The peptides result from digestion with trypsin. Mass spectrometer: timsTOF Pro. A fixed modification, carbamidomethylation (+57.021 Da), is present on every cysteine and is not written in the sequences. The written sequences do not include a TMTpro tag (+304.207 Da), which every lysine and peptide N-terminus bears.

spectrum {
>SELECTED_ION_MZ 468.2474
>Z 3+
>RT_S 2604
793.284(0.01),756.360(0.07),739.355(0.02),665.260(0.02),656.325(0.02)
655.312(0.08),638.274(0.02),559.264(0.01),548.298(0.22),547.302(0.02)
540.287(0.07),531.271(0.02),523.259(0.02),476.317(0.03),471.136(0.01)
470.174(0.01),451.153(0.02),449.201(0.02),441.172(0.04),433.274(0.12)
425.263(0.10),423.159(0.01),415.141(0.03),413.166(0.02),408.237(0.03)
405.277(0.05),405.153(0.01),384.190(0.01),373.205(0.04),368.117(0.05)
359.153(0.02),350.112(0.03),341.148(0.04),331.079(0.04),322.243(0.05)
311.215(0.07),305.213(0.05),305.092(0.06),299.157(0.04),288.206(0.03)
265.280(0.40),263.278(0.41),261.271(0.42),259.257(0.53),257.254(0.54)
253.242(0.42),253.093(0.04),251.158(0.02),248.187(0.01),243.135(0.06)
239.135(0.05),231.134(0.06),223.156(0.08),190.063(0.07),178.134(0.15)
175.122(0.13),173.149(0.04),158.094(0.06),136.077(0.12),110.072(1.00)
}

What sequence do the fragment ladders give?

A neutral mass of 1401.720 Da follows from the precursor at m/z 468.2474 with charge 3+.

y fragments, read from the C-terminus, starting with one water and one proton (19.018):
y1 175.122: +156.104 = R
y2 288.206: +113.084 = L/I
y3 425.263: +137.057 = H
y4 540.287: +115.024 = D
y5 655.312: +115.025 = D
y6 756.360: +101.048 = T
Final y -> MH+: 646.37 = maybe R + W, after taking off the terminal +304.21; order not shown

b series, N-terminal residue first, counted from a proton (1.007):
b1 433.274: +432.267 = Q with the terminal +304.21
b2 548.298: +115.024 = D

From b 548.298, y 756.360 and the neutral mass: 99.08 = V

The sequence assigned to this spectrum is QDVTDDHIR, and its computed mass is 1401.717 Da. The mass differences alone cannot distinguish L from I.

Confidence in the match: 0.99
Labelled peaks: H immonium = 110.072; b2 = 548.298; y1 = 175.122; b1 = 433.274; y3 = 425.263; y5 = 655.312; y4 = 540.287; y6 = 756.360; y1-NH3 = 158.094; int DDH = 368.117; a1 = 405.277; tag ion = 305.213; y2 = 288.206; y3-NH3 = 408.237; b2-NH3 = 531.271; y4-NH3 = 523.259